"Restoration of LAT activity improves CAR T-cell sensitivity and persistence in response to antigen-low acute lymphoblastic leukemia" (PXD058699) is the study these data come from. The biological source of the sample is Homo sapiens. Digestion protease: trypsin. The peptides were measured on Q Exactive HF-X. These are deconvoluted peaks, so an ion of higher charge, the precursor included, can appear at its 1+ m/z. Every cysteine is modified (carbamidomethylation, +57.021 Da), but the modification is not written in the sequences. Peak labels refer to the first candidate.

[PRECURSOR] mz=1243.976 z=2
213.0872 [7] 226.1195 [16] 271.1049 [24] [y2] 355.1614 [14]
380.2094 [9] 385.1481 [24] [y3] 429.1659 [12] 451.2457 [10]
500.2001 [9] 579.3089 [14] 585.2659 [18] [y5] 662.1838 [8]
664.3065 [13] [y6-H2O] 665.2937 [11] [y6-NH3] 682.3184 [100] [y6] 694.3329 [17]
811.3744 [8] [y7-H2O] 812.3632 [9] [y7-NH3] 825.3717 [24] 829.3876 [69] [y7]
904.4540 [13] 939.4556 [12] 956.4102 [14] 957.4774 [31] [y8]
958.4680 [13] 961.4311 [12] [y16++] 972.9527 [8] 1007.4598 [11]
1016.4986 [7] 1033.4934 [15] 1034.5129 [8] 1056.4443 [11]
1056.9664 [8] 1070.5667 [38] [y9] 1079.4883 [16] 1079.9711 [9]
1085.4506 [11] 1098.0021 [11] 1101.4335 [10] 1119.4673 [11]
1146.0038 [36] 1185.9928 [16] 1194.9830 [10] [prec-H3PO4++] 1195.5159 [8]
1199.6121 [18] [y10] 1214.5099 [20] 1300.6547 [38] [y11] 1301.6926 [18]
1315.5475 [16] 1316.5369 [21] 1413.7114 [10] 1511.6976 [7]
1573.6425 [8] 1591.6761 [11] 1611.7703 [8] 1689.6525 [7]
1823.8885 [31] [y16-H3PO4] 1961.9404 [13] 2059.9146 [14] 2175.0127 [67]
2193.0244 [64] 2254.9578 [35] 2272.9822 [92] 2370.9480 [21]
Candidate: SGSS[+79.9663]S[+79.9663]PDS[+79.9663]EITELKFPSINHD (outside chance); S[+79.9663]GSSS[+79.9663]PDS[+79.9663]EITELKFPSINHD (outside chance); SGS[+79.9663]SS[+79.9663]PDS[+79.9663]EITELKFPSINHD (outside chance); S[+79.9663]GS[+79.9663]SSPDS[+79.9663]EITELKFPSINHD (outside chance)
Same sequence; the site is what is uncertain.
Neutral mass: 2485.937 Da